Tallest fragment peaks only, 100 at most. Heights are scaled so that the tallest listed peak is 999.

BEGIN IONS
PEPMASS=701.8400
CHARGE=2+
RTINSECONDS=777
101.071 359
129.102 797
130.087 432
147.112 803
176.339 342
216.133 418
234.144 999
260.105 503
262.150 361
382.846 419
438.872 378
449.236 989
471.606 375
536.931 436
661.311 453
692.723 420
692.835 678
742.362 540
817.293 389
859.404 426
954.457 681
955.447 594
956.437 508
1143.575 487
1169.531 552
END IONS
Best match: VC[+57.0215]AGRPTPDSQSK
How sure: high, 99%
Competing matches: none close
Chemical formula: C56H95N19O21S | Calculated monoisotopic mass: 1401.6671 Da | Precursor error: -1.2 ppm | Share of listed intensity explained: 68% | Bonds covered: 6 of 12 | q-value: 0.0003 | Organism: Mus musculus
Assigned peaks: 101.071 immonium Q; 129.102 y1-H2O; 130.087 y1-NH3; 147.112 y1; 216.133 y2-H2O; 234.144 y2; 260.105 b2; 449.236 y4; 661.311 y6; 692.835 precursor-H2O++; 742.362 b7; 859.404 y8; 954.457 b9; 1143.575 y11; 1169.531 b11

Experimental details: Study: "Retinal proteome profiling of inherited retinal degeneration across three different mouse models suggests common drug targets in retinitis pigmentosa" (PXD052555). The material is from Mus musculus. The sample: material: retina; genotype: wild type; health: healthy; time: postnatal day 38; setting: dark rearing to postnatal day 28, then cyclic light rearing for 9 days; sex: female. Cleaved with trypsin. Instrument used: Q Exactive. Fragmentation used: HCD.